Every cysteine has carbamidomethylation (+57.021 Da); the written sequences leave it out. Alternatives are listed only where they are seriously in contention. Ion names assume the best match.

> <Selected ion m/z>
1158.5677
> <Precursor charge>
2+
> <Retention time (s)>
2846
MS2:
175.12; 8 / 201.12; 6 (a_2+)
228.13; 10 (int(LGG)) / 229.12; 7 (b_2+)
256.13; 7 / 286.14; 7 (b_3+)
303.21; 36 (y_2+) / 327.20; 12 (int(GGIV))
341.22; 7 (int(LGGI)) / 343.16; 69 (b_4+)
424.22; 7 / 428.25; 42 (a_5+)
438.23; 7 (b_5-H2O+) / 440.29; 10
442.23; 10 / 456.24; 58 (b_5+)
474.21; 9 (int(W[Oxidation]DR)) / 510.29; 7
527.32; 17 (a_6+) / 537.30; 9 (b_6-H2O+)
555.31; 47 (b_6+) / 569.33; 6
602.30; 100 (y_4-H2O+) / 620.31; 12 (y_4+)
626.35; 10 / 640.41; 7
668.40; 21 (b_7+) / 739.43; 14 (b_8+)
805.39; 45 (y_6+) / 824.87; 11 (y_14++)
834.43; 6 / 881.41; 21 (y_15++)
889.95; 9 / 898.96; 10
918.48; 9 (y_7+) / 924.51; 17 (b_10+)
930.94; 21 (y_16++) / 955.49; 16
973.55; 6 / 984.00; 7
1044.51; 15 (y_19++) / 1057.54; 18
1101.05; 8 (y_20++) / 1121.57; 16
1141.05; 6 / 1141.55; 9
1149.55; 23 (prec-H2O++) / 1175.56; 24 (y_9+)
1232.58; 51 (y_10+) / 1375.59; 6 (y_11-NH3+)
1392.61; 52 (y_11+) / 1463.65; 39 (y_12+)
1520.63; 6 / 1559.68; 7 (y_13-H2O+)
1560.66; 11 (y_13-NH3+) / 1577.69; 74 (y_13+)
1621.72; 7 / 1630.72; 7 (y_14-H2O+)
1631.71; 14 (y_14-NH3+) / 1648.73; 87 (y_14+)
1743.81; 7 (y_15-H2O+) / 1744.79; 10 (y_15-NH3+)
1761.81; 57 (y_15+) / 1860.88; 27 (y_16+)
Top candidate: DLGGIVLANACGPCIGQW[Oxidation]DRK - 75%; alternatively other - 25%

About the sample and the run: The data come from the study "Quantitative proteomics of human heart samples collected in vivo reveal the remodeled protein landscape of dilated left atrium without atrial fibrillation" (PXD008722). The sample material stems from Homo sapiens. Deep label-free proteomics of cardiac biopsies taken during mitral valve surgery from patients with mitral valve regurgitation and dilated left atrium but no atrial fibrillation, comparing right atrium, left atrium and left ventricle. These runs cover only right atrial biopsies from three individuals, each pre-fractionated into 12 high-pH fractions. Experimental condition: material: right atrium biopsy; clinical group: mitral valve regurgitation; fraction: 5. Protein digestion was performed with trypsin. Run on Q Exactive, fragmented with HCD.